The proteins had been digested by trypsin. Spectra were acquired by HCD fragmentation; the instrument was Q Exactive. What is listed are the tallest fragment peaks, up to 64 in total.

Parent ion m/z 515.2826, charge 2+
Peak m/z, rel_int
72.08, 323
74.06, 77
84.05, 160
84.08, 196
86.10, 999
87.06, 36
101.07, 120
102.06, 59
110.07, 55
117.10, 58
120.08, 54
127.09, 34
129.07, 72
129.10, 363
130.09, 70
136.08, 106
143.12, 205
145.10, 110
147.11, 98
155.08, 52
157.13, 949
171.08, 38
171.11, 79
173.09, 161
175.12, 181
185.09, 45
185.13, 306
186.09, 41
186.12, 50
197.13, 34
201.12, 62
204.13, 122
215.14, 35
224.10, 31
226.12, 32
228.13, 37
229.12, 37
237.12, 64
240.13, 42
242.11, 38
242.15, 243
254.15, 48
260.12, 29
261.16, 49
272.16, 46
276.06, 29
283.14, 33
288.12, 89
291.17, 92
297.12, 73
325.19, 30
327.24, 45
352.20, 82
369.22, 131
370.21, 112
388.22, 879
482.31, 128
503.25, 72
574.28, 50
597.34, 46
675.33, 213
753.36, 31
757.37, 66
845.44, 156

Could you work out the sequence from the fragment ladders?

Precursor record: m/z 515.2826 | charge 2+ | neutral mass 1028.551 Da.

From the C-terminus, the y series, with water plus one proton (19.018) as its origin:
y1 147.11: +128.09 = K
y2 204.13: +57.02 = G
y3 291.17: +87.04 = S
y4 388.22: +97.05 = P
y5 503.25: +115.03 = D
y6 574.28: +71.03 = A
y7 675.33: +101.05 = T
y9 845.44: +170.11 = a gap consistent with A + V, or G + L/I
Intact peptide (MH+) less the final y ion: 184.12 = a gap consistent with A + L/I

b ladder, starting at 1.007 for a proton, read from the N-terminus:
b2 185.13: +184.12 = a gap consistent with A + L/I
b3 242.15: +57.02 = G

From b 242.15, y 675.33 and the neutral mass: 113.09 = L/I

Partial sequence: [gap 184.12]GLTADPSGK. L = Leu or Ile.

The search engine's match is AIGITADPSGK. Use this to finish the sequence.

184.12: AI, 184.121 by calculation
Peptide mass: 1028.550 Da (calculated).

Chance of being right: 99%
What each peak is: 74.06 Imm-T, 84.08 Imm-K-17, 86.10 Imm-L/I, 129.10 y1-18, 130.09 y1-17, 143.12 int(IG-28), 145.10 int(TA-28), 147.11 y1, 155.08 int(TA-18), 157.13 a2, 171.11 int(IG), 173.09 int(TA), 185.09 int(PS), 185.13 b2, 186.12 y2-18, 197.13 int(IT-18), 204.13 y2, 215.14 int(IT), 224.10 int(PSG-18), 242.11 int(PSG), 242.15 b3, 254.15 int(GIT-18), 272.16 int(GIT), 288.12 int(TAD), 291.17 y3, 370.21 y4-18, 388.22 y4, 503.25 y5, 574.28 y6, 675.33 y7, 845.44 y9